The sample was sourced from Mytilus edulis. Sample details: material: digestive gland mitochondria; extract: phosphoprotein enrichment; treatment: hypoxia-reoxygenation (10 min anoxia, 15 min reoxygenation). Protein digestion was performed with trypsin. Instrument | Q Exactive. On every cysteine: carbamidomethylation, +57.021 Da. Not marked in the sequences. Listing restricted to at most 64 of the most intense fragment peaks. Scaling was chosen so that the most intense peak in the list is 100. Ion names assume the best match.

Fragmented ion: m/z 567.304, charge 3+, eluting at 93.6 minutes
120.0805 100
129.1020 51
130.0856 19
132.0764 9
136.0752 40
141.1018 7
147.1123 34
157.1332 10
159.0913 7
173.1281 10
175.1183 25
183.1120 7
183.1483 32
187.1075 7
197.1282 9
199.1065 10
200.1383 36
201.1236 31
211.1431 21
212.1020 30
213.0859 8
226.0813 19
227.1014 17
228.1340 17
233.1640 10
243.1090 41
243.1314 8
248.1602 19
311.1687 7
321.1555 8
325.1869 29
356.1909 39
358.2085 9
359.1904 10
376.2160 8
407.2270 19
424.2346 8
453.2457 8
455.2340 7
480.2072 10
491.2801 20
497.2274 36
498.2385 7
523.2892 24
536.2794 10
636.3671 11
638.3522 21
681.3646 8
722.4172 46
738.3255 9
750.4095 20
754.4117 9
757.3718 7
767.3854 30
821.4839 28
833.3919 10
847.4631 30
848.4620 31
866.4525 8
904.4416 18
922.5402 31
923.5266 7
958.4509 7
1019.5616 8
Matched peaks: y1-H2O 129.1020 | b2 243.1090 | b3 356.1909 | y1 147.1123 | y3(2+) 212.1020 | b2-NH3 226.0813 | y1-NH3 130.0856 | y4 536.2794 | y8 1019.5616 | b6 681.3646 | b4 453.2457
Candidates:
1. NQLPDINKLQLEM[Oxidation]K, 0.98
Modified residues: oxidation on M13
Molecular formula: C73H126N20O24S
Intensity explained: 22%
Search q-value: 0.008
Stretches of unproven order: N1-Q2, D5-I6, N7-Q10, E12-M13